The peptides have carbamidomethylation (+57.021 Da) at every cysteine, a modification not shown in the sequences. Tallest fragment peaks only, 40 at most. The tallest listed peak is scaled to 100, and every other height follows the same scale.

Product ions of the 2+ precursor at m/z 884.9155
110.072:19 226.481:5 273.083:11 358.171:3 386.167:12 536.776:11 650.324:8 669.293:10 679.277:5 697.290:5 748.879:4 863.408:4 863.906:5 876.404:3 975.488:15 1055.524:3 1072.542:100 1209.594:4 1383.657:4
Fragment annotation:
mz,ion
650.324,y6
975.488,y9
1072.542,y10
536.776,y10++
1209.594,y11
1383.657,y13
748.879,y14++
273.083,b2
386.167,b3
697.290,b6
1055.524,y10-NH3
679.277,b6-H2O
358.171,a3
669.293,a6
876.404,p-NH3++
110.072,immonium H
Call: (+43.01)-NDISSHPPVEGSYAPR
Est. probability: 0.40

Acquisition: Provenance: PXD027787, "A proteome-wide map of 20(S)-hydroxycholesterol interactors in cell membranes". Sample origin: Mus musculus. Conditions of this sample: strain: NIH3T3; material: cell lysate; extract: biotinylated 20(S)-hydroxycholesterol probe pulldown. The peptides come from proteins digested with trypsin. Fragmentation by HCD.